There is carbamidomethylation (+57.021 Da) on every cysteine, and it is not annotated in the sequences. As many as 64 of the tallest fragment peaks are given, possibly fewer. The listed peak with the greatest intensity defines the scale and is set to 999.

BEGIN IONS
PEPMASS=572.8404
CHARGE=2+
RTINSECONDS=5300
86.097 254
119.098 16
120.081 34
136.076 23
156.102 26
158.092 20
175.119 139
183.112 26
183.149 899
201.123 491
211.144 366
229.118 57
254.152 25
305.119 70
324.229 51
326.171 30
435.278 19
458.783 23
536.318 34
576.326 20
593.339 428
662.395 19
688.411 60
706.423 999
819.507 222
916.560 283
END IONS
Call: DIPILGTLFR
Certainty: 0.99
Monoisotopic mass: 1143.6652 Da | Matched intensity: 95% | Bonds covered: 6 of 9 | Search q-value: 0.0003 | Residues whose order the peaks leave open: D1-I2, T7-F9
Peak assignments: 175.119 = y1 | 536.318 = y4 | 593.339 = y5 | 706.423 = y6 | 819.507 = y7 | 916.560 = y8 | 458.783 = y8++ | 229.118 = b2 | 326.171 = b3 | 158.092 = y1-NH3 | 688.411 = y6-H2O | 201.123 = a2 | 183.149 = IP-CO internal | 211.144 = IP internal | 324.229 = IPI internal | 86.097 = imm L/I | 120.081 = imm F

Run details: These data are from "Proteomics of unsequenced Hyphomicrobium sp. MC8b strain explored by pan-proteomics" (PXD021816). The specimen is from Hyphomicrobium sp. MC8b. Sample conditions: strain: MC8b; material: cells; medium: mineral minimal medium; time: exponential phase; genome: PRJEB40967. Enzyme used for proteolysis: trypsin. Note that the instrument was Q Exactive HF.